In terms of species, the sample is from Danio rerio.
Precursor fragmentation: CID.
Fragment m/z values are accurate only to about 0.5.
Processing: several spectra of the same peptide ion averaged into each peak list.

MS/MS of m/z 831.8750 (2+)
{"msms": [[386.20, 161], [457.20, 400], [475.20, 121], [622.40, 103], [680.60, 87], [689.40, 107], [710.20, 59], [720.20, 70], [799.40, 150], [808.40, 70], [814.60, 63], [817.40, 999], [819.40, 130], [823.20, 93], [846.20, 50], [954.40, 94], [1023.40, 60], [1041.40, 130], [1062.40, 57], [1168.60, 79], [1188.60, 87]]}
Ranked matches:
1. (ac)-METAFSHPPQSSSSK (99%)
Mods: acetylation on the N-terminus
Chemical formula: C70H107N19O26S
Calculated monoisotopic mass: 1661.7355 Da
Share of listed intensity explained: 80%
Bonds covered: 6 of 14
Species: Danio rerio
Fragment assignments:
386.20: b_3-H2O
457.20: b_4-H2O
475.20: b_4
622.40: b_5
720.20: y_7
799.40: y_8-H2O
817.40: y_8
823.20: precursor-H2O^2+
846.20: b_7
954.40: y_9
1041.40: y_10
1168.60: b_10
1188.60: y_11